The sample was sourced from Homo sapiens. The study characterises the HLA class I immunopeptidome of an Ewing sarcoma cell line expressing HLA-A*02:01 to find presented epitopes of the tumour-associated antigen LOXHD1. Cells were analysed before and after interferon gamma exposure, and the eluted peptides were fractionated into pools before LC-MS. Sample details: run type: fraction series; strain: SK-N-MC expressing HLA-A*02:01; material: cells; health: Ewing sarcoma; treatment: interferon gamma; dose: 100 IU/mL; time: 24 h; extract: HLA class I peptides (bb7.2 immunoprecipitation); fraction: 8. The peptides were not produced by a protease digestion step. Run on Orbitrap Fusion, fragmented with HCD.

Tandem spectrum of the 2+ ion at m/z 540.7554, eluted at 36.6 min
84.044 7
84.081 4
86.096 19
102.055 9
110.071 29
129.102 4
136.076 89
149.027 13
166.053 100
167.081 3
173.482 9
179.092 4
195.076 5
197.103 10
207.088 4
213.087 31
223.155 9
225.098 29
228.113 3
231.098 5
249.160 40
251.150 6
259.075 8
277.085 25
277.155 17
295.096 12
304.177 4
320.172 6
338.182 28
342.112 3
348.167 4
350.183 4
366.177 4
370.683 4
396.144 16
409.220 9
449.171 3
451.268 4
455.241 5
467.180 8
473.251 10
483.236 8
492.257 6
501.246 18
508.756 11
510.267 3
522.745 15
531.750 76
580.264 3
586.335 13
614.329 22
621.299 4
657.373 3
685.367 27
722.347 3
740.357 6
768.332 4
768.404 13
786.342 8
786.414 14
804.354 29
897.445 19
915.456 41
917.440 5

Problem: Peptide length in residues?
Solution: Peptide length = 9 residues.

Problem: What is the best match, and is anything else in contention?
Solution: {"YLSHIATEM[Oxidation]": "99%"}

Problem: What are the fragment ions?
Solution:
84.044  imm(E-H2O)
86.096  imm(L/I)
102.055  imm(E)
110.071  imm(H)
136.076  imm(Y)
166.053  y(1)
197.103  internal-SH-CO
207.088  internal-SH-H2O
223.155  internal-HI-CO
225.098  internal-SH
231.098  y(2)-CH4SO
249.160  a(2)
251.150  internal-HI
277.085  y(2)-H2O
277.155  b(2)
295.096  y(2)
320.172  internal-LSH-H2O
338.182  internal-LSH
396.144  y(3)
409.220  internal-SHIA
449.171  y(4)-H2O
451.268  internal-LSHI
467.180  y(4)
473.251  a(4)
483.236  b(4)-H2O
501.246  b(4)
508.756  precursor-CH4SO^2
531.750  precursor-H2O^2
580.264  y(5)
586.335  a(5)
614.329  b(5)
657.373  a(6)
685.367  b(6)
740.357  y(7)-CH4SO
768.404  b(7)-H2O
786.342  y(7)-H2O
786.414  b(7)
804.354  y(7)
897.445  b(8)-H2O
915.456  b(8)
917.440  y(8)

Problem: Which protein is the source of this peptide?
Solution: Zinc finger and BTB domain-containing protein 25 (ZBTB25, P24278), residues 106 to 114.

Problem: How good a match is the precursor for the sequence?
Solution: +0.5 ppm, based on a calculated m/z of 540.7551.

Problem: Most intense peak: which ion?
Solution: Peak at m/z 166.053, assigned y(1): the last residue (M), charge 1+.